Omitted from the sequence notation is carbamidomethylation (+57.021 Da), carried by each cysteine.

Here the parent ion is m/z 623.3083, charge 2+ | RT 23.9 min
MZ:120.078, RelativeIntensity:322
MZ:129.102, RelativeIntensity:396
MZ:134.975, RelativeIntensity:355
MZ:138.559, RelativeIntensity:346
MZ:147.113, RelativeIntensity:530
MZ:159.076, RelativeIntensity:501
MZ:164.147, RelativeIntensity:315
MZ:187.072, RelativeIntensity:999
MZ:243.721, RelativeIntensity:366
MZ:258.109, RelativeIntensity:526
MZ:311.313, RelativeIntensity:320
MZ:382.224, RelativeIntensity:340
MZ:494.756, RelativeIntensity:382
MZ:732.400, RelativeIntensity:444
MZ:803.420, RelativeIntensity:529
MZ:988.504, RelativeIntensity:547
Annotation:
| m/z | ion |
|---|---|
| 147.113 | y1 |
| 732.400 | y6 |
| 803.420 | y7 |
| 988.504 | y9 |
| 494.756 | y9++ |
| 187.072 | b2 |
| 258.109 | b3 |
| 129.102 | y1-H2O |
| 159.076 | a2 |
Sequences that fit: {"DAANAAQEKAEK": "90%"}
Modifications: none
Formula: C50H84N16O21
Calculated monoisotopic mass: 1244.5997 Da
Intensity explained: 67%
Source protein: Isocitrate dehydrogenase [NADP] (icd, P65099)
Protein positions: 263-274
Observed mass: 1244.602 Da
Residues the ladder does not order: D1-A2, N4-A5, Q7-E11

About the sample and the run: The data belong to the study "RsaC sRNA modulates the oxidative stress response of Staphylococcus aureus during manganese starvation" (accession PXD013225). Source species: Staphylococcus aureus. The study examines how the atypical small RNA RsaC of Staphylococcus aureus controls the oxidative stress response, manganese import and nutritional immunity. Label-free proteomics compared cytoplasmic proteins of tested strains grown for 6 h in BHI or in manganese-depleted (chelex-treated) BHI with or without added MnCl2. Sample details: material: cytoplasmic proteins; method: label-free nanoLC-MS/MS. The proteins underwent trypsin digestion.